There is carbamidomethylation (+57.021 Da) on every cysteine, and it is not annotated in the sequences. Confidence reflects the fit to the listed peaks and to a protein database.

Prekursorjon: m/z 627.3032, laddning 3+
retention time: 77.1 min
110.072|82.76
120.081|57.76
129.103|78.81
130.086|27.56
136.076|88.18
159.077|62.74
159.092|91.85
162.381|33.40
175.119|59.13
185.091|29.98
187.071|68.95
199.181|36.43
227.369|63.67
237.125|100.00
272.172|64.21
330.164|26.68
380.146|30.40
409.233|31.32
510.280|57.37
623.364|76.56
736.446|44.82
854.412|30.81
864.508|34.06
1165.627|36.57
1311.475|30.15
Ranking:
* GETYTYDWQLITHPR | 99%
Modified residues: none
Elemental formula: C86H122N22O26
Theoretical neutral mass: 1878.8901 Da
Cleavages seen: 9 of 14
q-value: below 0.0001
From protein: Dyslexia-associated protein KIAA0319-like protein (KIAA0319L, Q8IZA0)
Position in protein: 339-353
Order not shown by the fragments: G1-E2, T3-Y6, D7-W8
Annotation:
110.072|82.76 [immonium H]
120.081|57.76 [n/a]
129.103|78.81 [n/a]
130.086|27.56 [n/a]
136.076|88.18 [immonium Y]
159.077|62.74 [a_2]
159.092|91.85 [immonium W]
162.381|33.40 [n/a]
175.119|59.13 [y_1]
185.091|29.98 [n/a]
187.071|68.95 [b_2]
199.181|36.43 [n/a]
227.369|63.67 [n/a]
237.125|100.00 [n/a]
272.172|64.21 [y_2]
330.164|26.68 [n/a]
380.146|30.40 [int TYD]
409.233|31.32 [y_3]
510.280|57.37 [y_4]
623.364|76.56 [y_5]
736.446|44.82 [y_6]
854.412|30.81 [n/a]
864.508|34.06 [y_7]
1165.627|36.57 [y_9]
1311.475|30.15 [n/a]

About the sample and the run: Sample organism: Homo sapiens. Conditions of this sample: strain: ARPE-19; material: late endosomes; genotype: wild type. Cleavage enzyme: trypsin. The measurements were made on Q Exactive HF.